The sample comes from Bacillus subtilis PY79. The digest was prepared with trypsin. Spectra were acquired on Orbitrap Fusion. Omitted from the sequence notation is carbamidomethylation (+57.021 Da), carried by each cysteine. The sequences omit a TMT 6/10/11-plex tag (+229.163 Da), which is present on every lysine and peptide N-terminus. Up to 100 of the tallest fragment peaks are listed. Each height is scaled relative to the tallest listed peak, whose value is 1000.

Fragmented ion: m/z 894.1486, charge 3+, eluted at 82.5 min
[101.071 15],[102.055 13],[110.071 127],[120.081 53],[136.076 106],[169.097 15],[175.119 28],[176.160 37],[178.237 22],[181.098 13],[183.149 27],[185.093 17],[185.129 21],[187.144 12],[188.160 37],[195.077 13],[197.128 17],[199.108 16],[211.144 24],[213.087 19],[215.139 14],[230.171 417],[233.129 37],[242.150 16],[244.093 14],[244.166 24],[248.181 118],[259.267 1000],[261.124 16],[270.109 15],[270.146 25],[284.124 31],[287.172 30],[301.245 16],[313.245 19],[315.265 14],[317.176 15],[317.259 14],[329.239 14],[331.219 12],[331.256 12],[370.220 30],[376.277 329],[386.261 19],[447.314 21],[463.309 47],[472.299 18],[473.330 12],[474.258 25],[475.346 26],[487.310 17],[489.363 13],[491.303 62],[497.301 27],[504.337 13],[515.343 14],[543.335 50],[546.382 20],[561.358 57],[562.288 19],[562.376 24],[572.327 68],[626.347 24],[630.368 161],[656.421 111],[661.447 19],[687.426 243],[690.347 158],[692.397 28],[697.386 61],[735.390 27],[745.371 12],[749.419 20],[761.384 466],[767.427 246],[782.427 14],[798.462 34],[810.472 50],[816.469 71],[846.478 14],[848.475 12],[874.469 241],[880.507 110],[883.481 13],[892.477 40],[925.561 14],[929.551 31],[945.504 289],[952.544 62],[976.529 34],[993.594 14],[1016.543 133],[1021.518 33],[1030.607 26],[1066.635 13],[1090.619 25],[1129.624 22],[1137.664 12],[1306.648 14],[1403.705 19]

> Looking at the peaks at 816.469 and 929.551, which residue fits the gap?
That is a gap of 113.082, so it matches leucine or isoleucine (L/I) (residue mass 113.084).

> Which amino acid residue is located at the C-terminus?
Lysine, K.

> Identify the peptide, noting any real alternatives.
M[Oxidation]GGAQAIAALAYGTETIEPVDK [confident, 99%]

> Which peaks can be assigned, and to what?
101.071 imm Q
102.055 imm E
136.076 imm Y
230.171 cleaved tag
376.277 y1
491.303 y2
562.288 b4
626.347 b5-CH4SO
687.426 y4
690.347 b5
697.386 b6-CH4SO
761.384 b6
798.462 y5-H2O
810.472 b7-CH4SO
816.469 y5
846.478 a7
874.469 b7
929.551 y6
945.504 b8
952.544 b9-CH4SO
1016.543 b9
1030.607 y7
1129.624 b10

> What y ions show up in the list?
y1, y2, y4, y5, y6 and y7.

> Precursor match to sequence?
Using the theoretical m/z of 894.1471, one obtains an error of +1.7 ppm.

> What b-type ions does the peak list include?
b4, b5, b6, b7, b8, b9 and b10.